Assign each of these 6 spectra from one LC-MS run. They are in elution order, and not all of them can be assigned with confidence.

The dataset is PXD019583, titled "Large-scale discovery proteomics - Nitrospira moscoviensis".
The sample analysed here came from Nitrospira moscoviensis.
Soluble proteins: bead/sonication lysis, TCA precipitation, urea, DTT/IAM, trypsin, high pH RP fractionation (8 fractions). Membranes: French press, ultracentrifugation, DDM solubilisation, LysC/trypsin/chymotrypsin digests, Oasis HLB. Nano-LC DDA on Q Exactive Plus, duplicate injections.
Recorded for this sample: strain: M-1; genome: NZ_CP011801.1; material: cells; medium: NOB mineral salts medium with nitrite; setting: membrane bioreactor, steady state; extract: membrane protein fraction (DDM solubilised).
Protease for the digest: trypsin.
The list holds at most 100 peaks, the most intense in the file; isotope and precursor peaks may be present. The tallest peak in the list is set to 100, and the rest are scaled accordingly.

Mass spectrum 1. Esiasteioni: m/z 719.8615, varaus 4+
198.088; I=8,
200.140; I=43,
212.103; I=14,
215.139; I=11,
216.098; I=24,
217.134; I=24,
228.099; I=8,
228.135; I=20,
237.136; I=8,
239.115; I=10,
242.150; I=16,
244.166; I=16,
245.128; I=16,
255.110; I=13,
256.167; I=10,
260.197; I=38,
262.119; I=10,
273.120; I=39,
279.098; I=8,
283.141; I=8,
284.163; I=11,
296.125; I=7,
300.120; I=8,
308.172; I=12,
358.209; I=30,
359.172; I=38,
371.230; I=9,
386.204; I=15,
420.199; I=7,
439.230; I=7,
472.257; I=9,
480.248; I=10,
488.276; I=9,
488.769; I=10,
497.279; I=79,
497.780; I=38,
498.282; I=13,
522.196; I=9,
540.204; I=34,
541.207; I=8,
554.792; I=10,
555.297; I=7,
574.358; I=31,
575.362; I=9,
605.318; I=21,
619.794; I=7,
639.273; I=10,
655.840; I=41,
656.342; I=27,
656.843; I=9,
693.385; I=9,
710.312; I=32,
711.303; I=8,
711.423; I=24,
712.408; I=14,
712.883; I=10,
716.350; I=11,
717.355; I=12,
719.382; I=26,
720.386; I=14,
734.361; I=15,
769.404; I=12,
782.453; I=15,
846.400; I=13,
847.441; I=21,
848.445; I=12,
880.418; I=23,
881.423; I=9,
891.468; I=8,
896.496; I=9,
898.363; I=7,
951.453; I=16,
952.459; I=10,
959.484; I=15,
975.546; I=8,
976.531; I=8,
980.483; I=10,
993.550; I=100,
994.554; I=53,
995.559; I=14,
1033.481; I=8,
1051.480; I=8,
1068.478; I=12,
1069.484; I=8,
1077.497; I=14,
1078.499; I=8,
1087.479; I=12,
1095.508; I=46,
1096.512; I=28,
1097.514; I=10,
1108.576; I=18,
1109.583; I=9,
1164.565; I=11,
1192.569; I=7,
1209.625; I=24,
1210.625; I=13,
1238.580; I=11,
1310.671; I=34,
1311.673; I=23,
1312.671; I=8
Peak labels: 260.197 -> y2+ +IK; 574.358 -> y5+ +GKE; 711.423 -> y6+ +H; 782.453 -> y7+ +A; 896.496 -> y8+ +N; 993.550 -> y9+ +P; 497.279 -> y9++; 1108.576 -> y10+ +D; 554.792 -> y10++; 1209.625 -> y11+ +T; 605.318 -> y11++; 1310.671 -> y12+ +T; 655.840 -> y12++; 769.404 -> y14++ +NI; 891.468 -> y16++ +PF; 216.098 -> b3+ +SGA; 273.120 -> b4+ +G; 386.204 -> b5+ +L; 980.483 -> b11+; 1095.508 -> b12+ +D; 1192.569 -> b13+ +P; 371.230 -> y3-H2O+; 975.546 -> y9-H2O+; 976.531 -> y9-NH3+; 488.276 -> y9-H2O++; 488.769 -> y9-NH3++; 198.088 -> b3-H2O+; 255.110 -> b4-H2O+; 439.230 -> b6-H2O+; 1077.497 -> b12-H2O+; 358.209 -> a5+; 1164.565 -> a13+; 959.484 -> prec+++; 200.140 -> internal NI-CO; 212.103 -> internal PN; 215.139 -> internal IT; 217.134 -> internal PF-CO; 228.135 -> internal NI; 237.136 -> internal VH; 239.115 -> internal HT; 242.150 -> internal AGL; 245.128 -> internal PF; 262.119 -> internal FN; 283.141 -> internal PNA; 308.172 -> internal AVH; 359.172 -> internal PFN; 420.199 -> internal PNAH; 472.257 -> internal PFNI; 497.780 -> y9++ iso1; 498.282 -> y9++ iso2; 555.297 -> y10++ iso1; 575.362 -> y5+ iso1; 656.342 -> y12++ iso1; 656.843 -> y12++ iso2; 994.554 -> y9+ iso1; 995.559 -> y9+ iso2; 1078.499 -> b12-H2O+ iso1; 1096.512 -> b12+ iso1; 1097.514 -> b12+ iso2; 1109.583 -> y10+ iso1; 1210.625 -> y11+ iso1; 1311.673 -> y12+ iso1; 1312.671 -> y12+ iso2
Peptide candidates:
1. SGAGLAVHTGEDPFNITTDPNAHGKEIK	0.50
2. SGAGIAVHTGEDPFNITTDPNAHGKEIK	0.50
The sequence fits with Ile and with Leu.

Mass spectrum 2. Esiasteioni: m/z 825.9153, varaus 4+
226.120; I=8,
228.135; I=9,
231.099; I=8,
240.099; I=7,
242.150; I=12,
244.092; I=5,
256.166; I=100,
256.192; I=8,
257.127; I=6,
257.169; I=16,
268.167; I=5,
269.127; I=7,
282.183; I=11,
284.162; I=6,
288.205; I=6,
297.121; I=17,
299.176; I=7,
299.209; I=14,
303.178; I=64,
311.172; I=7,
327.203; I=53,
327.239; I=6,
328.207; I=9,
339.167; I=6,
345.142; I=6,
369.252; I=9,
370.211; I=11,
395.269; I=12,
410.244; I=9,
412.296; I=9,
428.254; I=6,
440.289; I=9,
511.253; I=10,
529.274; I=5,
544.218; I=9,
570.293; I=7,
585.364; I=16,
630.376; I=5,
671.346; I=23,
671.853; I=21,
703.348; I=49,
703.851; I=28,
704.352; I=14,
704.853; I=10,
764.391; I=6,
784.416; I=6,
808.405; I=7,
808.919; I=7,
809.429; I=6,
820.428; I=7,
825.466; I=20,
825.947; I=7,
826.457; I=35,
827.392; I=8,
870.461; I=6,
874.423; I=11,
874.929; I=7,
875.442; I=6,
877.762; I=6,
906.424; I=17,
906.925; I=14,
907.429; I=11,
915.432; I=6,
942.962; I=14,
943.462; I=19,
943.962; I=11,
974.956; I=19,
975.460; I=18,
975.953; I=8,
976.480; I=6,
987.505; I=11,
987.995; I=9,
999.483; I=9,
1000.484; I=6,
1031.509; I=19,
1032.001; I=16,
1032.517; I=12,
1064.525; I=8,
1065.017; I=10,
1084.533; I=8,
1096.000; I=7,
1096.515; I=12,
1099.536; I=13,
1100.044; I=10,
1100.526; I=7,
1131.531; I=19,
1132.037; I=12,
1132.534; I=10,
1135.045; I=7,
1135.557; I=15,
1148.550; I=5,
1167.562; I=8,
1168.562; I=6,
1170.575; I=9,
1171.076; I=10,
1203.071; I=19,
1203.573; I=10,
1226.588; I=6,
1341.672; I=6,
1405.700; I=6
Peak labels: 303.178 -> y3+ +AGR; 1148.550 -> y11+; 1405.700 -> y13+ +TR; 703.348 -> y13++; 906.424 -> y17++; 974.956 -> y18++ +H; 1031.509 -> y19++ +I; 1131.531 -> y21++ +AE; 877.762 -> y26+++; 256.166 -> b3+ +AAL; 327.203 -> b4+ +A; 440.289 -> b5+ +L; 784.416 -> b9+; 671.346 -> y13-CH4SO++; 874.423 -> y17-CH4SO++; 1099.536 -> y21-CH4SO++; 299.209 -> a4+; 412.296 -> a5+; 228.135 -> internal GGL; 242.150 -> internal GLA; 244.092 -> internal EGG; 345.142 -> internal TEGG; 369.252 -> internal ALAL; 257.169 -> b3+ iso1; 328.207 -> b4+ iso1; 671.853 -> y13-CH4SO++ iso1; 703.851 -> y13++ iso1; 704.352 -> y13++ iso2; 704.853 -> y13++ iso3; 874.929 -> y17-CH4SO++ iso1; 906.925 -> y17++ iso1; 907.429 -> y17++ iso2; 975.460 -> y18++ iso1; 1100.044 -> y21-CH4SO++ iso1; 1132.037 -> y21++ iso1; 1132.534 -> y21++ iso2
Peptide candidates:
1. AALALTEGGLAAAEIHGYADTRPVM(+15.99)ANTTDAGR	0.90
Formula: C139H226N42O49S

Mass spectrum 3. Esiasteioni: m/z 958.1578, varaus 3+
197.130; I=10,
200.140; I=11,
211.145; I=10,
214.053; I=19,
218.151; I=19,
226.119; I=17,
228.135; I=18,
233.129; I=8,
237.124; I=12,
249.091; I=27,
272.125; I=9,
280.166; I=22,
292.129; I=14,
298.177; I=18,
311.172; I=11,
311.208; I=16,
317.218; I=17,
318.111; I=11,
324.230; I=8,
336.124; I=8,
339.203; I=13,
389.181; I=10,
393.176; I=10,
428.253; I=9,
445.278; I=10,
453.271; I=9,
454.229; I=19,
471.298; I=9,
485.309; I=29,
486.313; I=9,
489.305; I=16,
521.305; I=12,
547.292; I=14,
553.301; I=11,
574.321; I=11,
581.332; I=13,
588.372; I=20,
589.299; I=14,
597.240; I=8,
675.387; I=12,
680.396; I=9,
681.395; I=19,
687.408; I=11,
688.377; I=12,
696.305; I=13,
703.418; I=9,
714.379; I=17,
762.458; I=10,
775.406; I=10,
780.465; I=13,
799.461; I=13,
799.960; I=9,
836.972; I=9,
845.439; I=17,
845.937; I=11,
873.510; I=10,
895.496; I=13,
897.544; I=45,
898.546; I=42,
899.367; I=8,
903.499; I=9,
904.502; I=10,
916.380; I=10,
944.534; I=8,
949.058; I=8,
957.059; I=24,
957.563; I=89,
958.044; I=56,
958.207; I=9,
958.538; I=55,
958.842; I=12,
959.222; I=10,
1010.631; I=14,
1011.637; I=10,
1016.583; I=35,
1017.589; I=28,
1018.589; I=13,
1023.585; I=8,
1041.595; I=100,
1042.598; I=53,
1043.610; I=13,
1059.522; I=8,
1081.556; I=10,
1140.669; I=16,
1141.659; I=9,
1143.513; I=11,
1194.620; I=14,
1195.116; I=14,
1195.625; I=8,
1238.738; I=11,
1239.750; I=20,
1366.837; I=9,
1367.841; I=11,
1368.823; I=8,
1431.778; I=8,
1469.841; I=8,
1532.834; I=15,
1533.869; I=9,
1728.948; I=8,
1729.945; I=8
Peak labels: 489.305 -> y4+; 588.372 -> y5+ +V; 873.510 -> y8+ +GID; 944.534 -> y9+ +A; 1041.595 -> y10+ +P; 521.305 -> y10++; 1140.669 -> y11+ +V; 1431.778 -> y13+ +YQ; 1532.834 -> y14+ +T; 1728.948 -> y16+ +PV; 249.091 -> b2+ +TM(+15.99); 336.124 -> b3+ +S; 597.240 -> b5+ +FN; 696.305 -> b6+ +V; 916.380 -> b8+ +GY; 1143.513 -> b10+ +IN; 471.298 -> y4-H2O+; 799.461 -> y7-NH3+; 428.253 -> y8-H2O++; 1023.585 -> y10-H2O+; 272.125 -> b3-CH4SO+; 318.111 -> b3-H2O+; 899.367 -> b8-NH3+; 226.119 -> internal PAG; 280.166 -> internal PVT-H2O; 298.177 -> internal PVT; 311.172 -> internal NPV; 339.203 -> internal PAGI; 393.176 -> internal TYQ; 454.229 -> internal PAGID; 553.301 -> internal PAGIDV; 589.299 -> internal PVTYQ; 1042.598 -> y10+ iso1; 1043.610 -> y10+ iso2; 1729.945 -> y16+ iso1
Peptide candidates:
1. TM(+15.99)SFNVGYINPVTYQVPAGIDVKVDK picked at isotope +1	0.80
2. TM(+15.99)SFNVGYIN(+0.98)PVTYQVPAGIDVKVDK	0.20
The extra dalton could be deamidation or an isotope peak.

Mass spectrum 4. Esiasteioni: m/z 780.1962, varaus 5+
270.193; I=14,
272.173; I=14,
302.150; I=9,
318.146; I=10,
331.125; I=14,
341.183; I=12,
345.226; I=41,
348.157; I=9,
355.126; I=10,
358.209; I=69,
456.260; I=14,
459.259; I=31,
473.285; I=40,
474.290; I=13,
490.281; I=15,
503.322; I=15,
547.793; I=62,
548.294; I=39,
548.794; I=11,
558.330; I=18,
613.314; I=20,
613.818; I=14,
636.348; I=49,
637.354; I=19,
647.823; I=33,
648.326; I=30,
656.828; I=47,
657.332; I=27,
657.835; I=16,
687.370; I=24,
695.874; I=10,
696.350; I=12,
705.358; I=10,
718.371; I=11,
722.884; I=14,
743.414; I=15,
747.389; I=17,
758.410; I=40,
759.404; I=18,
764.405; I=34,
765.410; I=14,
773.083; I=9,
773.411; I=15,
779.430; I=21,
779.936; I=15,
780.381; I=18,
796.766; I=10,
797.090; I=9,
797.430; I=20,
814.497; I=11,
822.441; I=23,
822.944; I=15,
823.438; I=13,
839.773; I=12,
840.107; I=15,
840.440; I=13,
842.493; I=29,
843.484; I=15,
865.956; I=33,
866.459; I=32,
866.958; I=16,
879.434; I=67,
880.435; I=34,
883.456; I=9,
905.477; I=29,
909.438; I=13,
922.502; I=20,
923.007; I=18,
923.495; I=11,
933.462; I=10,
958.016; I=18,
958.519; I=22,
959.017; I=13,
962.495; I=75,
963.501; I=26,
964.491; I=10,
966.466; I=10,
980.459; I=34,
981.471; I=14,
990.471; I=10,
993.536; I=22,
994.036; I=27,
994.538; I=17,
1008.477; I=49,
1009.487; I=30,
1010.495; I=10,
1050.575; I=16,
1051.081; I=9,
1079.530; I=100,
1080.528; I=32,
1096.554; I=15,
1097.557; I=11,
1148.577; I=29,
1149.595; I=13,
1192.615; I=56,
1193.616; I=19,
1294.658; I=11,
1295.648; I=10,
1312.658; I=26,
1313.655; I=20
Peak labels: 345.226 -> y3+ +LGR; 473.285 -> y4+ +Q; 636.348 -> y5+ +Y; 764.405 -> y6+ +Q; 879.434 -> y7+ +D; 1008.477 -> y8+ +E; 1079.530 -> y9+ +A; 270.193 -> b2+ +LR; 743.414 -> b6+; 842.493 -> b7+ +V; 490.281 -> b8++ +H; 547.793 -> b9++ +D; 613.314 -> b10++ +M; 1312.658 -> b11+ +S; 656.828 -> b11++; 705.358 -> b12++ +P; 773.083 -> b20+++; 796.766 -> b21+++ +A; 839.773 -> b22+++ +E; 456.260 -> y4-NH3+; 747.389 -> y6-NH3+; 990.471 -> y8-H2O+; 1294.658 -> b11-H2O+; 647.823 -> b11-H2O++; 696.350 -> b12-H2O++; 814.497 -> a7+; 474.290 -> y4+ iso1; 548.294 -> b9++ iso1; 548.794 -> b9++ iso2; 613.818 -> b10++ iso1; 637.354 -> y5+ iso1; 648.326 -> b11-H2O++ iso1; 657.332 -> b11++ iso1; 657.835 -> b11++ iso2; 765.410 -> y6+ iso1; 773.411 -> b20+++ iso1; 840.107 -> b22+++ iso1; 840.440 -> b22+++ iso2; 880.435 -> y7+ iso1; 1009.487 -> y8+ iso1; 1010.495 -> y8+ iso2; 1080.528 -> y9+ iso1; 1313.655 -> b11+ iso1
Peptide candidates:
1. LRPYVNVHDMSPPIDELRALAEQGNAEDQYQLGR picked at isotope +2	0.95
Formula: C168H264N50O55S

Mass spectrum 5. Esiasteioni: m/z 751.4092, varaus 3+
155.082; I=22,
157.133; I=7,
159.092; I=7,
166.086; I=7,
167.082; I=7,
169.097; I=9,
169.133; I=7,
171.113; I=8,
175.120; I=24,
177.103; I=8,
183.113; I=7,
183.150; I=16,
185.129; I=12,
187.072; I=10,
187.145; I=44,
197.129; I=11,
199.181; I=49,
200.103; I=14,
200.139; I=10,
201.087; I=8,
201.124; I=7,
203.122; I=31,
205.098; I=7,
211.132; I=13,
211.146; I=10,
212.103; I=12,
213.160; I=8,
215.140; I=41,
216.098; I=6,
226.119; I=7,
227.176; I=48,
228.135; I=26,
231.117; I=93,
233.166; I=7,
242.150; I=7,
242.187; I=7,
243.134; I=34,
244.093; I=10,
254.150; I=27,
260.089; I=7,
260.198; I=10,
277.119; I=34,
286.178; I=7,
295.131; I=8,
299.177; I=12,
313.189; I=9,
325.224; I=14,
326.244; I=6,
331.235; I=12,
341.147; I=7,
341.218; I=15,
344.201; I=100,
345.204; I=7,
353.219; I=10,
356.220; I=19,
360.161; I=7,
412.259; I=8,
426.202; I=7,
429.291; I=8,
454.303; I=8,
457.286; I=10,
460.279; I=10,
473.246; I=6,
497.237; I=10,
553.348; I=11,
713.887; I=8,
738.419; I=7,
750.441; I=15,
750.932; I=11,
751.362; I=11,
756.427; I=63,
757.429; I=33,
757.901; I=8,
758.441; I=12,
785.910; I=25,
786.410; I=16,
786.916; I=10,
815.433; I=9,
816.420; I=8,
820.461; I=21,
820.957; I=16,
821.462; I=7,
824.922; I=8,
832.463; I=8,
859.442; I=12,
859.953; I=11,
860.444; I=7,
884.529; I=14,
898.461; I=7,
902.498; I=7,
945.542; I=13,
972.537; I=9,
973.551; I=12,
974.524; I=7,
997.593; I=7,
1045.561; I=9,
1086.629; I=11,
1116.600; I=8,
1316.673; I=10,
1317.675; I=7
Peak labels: 175.120 -> y1+ +R; 816.420 -> y7+; 1045.561 -> y9+ +TK; 1116.600 -> y10+ +A; 1316.673 -> y12+ +EA; 820.461 -> y15++ +PLI; 260.089 -> b3+ +SGD; 820.957 -> y15++ iso1; 821.462 -> y15++ iso2; 1317.675 -> y12+ iso1
Peptide candidates:
1. SGDPGVVPLIEAATKDELNAVR picked at isotope +1	0.90
Formula: C97H163N27O34

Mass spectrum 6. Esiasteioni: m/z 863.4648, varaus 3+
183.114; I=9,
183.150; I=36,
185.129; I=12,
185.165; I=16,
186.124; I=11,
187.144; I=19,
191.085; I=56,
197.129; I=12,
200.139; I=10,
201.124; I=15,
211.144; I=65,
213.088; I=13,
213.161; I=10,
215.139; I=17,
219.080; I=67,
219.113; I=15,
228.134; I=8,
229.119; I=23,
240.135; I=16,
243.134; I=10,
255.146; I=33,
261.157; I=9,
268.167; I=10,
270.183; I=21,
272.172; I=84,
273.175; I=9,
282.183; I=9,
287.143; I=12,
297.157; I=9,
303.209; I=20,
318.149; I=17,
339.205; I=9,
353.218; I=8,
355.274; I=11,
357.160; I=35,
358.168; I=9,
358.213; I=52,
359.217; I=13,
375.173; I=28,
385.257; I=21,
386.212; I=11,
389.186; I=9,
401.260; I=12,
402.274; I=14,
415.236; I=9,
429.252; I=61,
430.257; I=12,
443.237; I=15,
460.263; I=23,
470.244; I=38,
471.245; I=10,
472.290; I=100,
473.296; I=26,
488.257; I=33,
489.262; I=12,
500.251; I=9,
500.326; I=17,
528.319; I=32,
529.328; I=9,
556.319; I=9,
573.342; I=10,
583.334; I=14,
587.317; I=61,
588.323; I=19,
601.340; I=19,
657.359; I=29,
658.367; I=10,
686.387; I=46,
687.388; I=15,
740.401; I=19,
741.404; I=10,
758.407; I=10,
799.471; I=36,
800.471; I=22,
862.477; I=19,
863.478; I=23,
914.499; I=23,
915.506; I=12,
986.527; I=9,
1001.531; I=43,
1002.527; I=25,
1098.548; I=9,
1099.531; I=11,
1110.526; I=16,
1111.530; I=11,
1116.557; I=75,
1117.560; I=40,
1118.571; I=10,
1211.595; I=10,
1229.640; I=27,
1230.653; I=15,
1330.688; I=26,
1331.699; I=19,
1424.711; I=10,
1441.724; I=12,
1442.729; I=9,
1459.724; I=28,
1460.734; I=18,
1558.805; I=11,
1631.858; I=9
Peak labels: 272.172 -> y2+ +PR; 385.257 -> y3+ +L; 472.290 -> y4+ +S; 587.317 -> y5+ +D; 686.387 -> y6+ +V; 799.471 -> y7+ +L; 914.499 -> y8+ +D; 1001.531 -> y9+ +S; 1116.557 -> y10+ +D; 1229.640 -> y11+ +L; 1330.688 -> y12+ +T; 1459.724 -> y13+ +E; 1558.805 -> y14+ +V; 219.080 -> b2+ +SM; 318.149 -> b3+ +V; 375.173 -> b4+ +G; 488.257 -> b5+ +L; 601.340 -> b6+ +I; 255.146 -> y2-NH3+; 228.134 -> y4-NH3++; 1098.548 -> y10-H2O+; 1099.531 -> y10-NH3+; 1441.724 -> y13-H2O+; 357.160 -> b4-H2O+; 470.244 -> b5-H2O+; 583.334 -> b6-H2O+; 191.085 -> a2+; 460.263 -> a5+; 573.342 -> a6+; 183.114 -> internal SL-H2O; 183.150 -> internal IP-CO; 185.165 -> internal LV-CO; 187.144 -> internal TL-CO; 197.129 -> internal TL-H2O; 201.124 -> internal SL; 211.144 -> internal IP; 213.161 -> internal LV; 215.139 -> internal TL; 219.113 -> internal FA; 229.119 -> internal VE; 270.183 -> internal VGL; 358.213 -> internal PLF; 429.252 -> internal PLFA; 528.319 -> internal PLFAV; 657.359 -> internal PLFAVE; 273.175 -> y2+ iso1; 359.217 -> internal PLF iso1; 430.257 -> internal PLFA iso1; 471.245 -> b5-H2O+ iso1; 473.296 -> y4+ iso1; 489.262 -> b5+ iso1; 588.323 -> y5+ iso1; 658.367 -> internal PLFAVE iso1; 687.388 -> y6+ iso1; 800.471 -> y7+ iso1; 915.506 -> y8+ iso1; 1002.527 -> y9+ iso1; 1117.560 -> y10+ iso1; 1118.571 -> y10+ iso2; 1230.653 -> y11+ iso1; 1331.699 -> y12+ iso1; 1442.729 -> y13-H2O+ iso1; 1460.734 -> y13+ iso1
Peptide candidates:
1. SMVGLIPLFAVETLDSDLVDSLPR picked at isotope +1	0.99
Formula: C116H191N27O37S